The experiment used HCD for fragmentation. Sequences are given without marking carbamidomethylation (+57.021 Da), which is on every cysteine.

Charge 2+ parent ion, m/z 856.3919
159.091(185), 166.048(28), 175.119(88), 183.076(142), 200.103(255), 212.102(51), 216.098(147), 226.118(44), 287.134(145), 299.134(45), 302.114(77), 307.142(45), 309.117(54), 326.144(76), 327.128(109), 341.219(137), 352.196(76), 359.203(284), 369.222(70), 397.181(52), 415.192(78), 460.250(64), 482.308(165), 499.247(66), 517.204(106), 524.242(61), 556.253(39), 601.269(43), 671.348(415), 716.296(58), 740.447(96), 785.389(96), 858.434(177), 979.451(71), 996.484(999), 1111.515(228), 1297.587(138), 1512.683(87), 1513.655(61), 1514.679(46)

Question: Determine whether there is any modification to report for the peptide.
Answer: No, none.

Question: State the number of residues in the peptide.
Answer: The peptide has 16 residues.

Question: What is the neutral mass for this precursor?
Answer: From (m/z − 1.00728) × 2 we get 1710.769 Da.

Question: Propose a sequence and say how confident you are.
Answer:
1) AQSGAWDPNNPNTPSR | 99%

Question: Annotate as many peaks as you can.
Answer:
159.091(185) [imm W], 166.048(28) [none], 175.119(88) [y(1)], 183.076(142) [b(2)-17], 200.103(255) [b(2)], 212.102(51) [int PN], 216.098(147) [int QS], 226.118(44) [none], 287.134(145) [b(3)], 299.134(45) [none], 302.114(77) [int WD], 307.142(45) [none], 309.117(54) [none], 326.144(76) [b(4)-18], 327.128(109) [b(4)-17], 341.219(137) [none], 352.196(76) [none], 359.203(284) [y(3)], 369.222(70) [none], 397.181(52) [b(5)-18], 415.192(78) [b(5)], 460.250(64) [y(4)], 482.308(165) [none], 499.247(66) [none], 517.204(106) [none], 524.242(61) [none], 556.253(39) [y(10)(2+)], 601.269(43) [b(6)], 671.348(415) [y(6)], 716.296(58) [b(7)], 740.447(96) [none], 785.389(96) [y(7)], 858.434(177) [none], 979.451(71) [y(9)-17], 996.484(999) [y(9)], 1111.515(228) [y(10)], 1297.587(138) [y(11)], 1512.683(87) [y(14)], 1513.655(61) [none], 1514.679(46) [none]

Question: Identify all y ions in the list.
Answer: y1, y3, y4, y6, y7, y9, y10, y11 and y14.